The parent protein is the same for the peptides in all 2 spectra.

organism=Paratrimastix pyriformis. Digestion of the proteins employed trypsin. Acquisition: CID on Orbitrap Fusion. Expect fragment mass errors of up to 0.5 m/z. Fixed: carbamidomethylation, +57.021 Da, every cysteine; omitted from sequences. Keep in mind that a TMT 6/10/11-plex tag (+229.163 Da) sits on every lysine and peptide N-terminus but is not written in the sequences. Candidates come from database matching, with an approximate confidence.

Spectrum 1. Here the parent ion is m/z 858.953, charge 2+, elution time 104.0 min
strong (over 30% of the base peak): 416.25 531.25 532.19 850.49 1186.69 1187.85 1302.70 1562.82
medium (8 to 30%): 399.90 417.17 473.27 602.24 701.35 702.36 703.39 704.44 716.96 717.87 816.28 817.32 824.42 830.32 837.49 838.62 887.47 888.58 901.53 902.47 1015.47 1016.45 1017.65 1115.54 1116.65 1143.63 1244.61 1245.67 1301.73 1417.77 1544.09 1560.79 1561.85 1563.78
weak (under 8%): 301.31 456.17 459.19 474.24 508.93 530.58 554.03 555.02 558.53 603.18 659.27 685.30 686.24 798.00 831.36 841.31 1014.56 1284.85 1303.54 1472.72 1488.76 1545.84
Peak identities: {"y4": 473.27, "y6": 701.35, "y7": 830.32, "y8": 901.53, "y9": 1014.56, "y10 2+": 558.53, "y11": 1186.69, "y12": 1301.73, "b1": 301.31, "b2": 416.25, "b3": 531.25, "b5": 703.39, "b6": 816.28, "b7": 887.47, "b8": 1016.45, "b10": 1244.61, "y4-NH3": 456.17, "b5-H2O": 685.30, "b4 or y5": 602.24, "b9 or y10": 1115.54, "b2 13C": 417.17, "y4 13C": 474.24, "b3 13C": 532.19, "y6 13C": 702.36, "b7 13C": 888.58}
Interpretation: ADDATLAEVEQVAR
Confidence: very high, 99%
Runners-up: nothing close

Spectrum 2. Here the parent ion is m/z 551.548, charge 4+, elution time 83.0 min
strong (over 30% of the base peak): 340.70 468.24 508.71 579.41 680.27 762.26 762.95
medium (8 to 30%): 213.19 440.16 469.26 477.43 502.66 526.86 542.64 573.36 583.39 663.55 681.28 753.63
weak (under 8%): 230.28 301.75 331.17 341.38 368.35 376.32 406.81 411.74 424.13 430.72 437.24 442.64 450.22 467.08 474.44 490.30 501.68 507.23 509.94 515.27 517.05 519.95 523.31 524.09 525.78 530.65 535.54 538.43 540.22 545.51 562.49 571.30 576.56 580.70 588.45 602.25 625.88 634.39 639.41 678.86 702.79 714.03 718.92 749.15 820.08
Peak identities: {"y8 2+": 477.43, "y9 2+": 526.86, "y10 2+": 583.39, "y11 2+": 663.55, "y13 2+": 762.26, "y13 3+": 508.71, "y15 3+": 579.41, "b1": 331.17, "b2": 468.24, "b4": 680.27, "b4 2+": 340.70, "y13-H2O 2+": 753.63, "a2 or b6 2+": 440.16, "b2 13C": 469.26, "b4 13C": 681.28}
Interpretation: THPDPTCLVMSPPLRPR
Confidence: very high, 99%
Runners-up: nothing close

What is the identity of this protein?
dihydropyrimidinase (PAPYR_8362, A0ABQ8UDF3).

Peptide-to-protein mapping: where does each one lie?
ADDATLAEVEQVAR (132-145), THPDPTCLVMSPPLRPR (293-309).

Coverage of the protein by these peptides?
That is 31 of 593 residues, so 5%.